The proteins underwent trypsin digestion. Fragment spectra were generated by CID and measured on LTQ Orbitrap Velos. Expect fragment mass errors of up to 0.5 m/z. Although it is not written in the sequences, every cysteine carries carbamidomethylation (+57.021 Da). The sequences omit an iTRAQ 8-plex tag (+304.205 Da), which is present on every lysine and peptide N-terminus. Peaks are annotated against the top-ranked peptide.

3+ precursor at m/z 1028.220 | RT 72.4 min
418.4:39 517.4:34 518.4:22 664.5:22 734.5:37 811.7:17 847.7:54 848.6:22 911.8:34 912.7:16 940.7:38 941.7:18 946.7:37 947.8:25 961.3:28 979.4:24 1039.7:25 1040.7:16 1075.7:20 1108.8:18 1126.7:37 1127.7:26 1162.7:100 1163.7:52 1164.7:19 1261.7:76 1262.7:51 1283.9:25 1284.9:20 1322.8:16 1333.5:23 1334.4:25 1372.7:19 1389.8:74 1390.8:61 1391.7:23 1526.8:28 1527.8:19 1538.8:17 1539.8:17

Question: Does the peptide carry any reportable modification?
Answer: None to report.

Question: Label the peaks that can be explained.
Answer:
| m/z | ion |
|---|---|
| 418.4 | b1 |
| 517.4 | b2 |
| 518.4 | y4 |
| 664.5 | b3 |
| 734.5 | y6 |
| 811.7 | b4 |
| 847.7 | b12++ or y7 |
| 911.8 | b13++ |
| 940.7 | b5 |
| 941.7 | b5 isotope |
| 946.7 | y8 |
| 947.8 | y8 isotope |
| 961.3 | b14++ |
| 979.4 | y17++ |
| 1039.7 | b6 |
| 1040.7 | b6 isotope |
| 1075.7 | y9 |
| 1108.8 | b7-H2O |
| 1126.7 | b7 |
| 1127.7 | b7 isotope |
| 1162.7 | y10 |
| 1163.7 | y10 isotope |
| 1261.7 | y11 |
| 1262.7 | y11 isotope |
| 1283.9 | y22++ |
| 1322.8 | b9 |
| 1333.5 | y23++ |
| 1389.8 | y12 |
| 1390.8 | y12 isotope |
| 1526.8 | y13 |
| 1527.8 | y13 isotope |

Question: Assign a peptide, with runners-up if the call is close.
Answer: LVFFEVSPVSFHQVSEVLSEELTR
ID confidence: 99%

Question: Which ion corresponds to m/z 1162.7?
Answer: The peak at m/z 1162.7 belongs to y10, i.e. the last 10 residues (SEVLSEELTR), charge 1+.

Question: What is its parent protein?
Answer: Prolyl 3-hydroxylase OGFOD1 (Ogfod1, A0ABK0M6J4, Rattus norvegicus), residues 207 to 230.

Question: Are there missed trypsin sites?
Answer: There are none.

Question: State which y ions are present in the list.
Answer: y4, y6, y8, y9, y10, y11, y12, y13, y17, y22 and y23.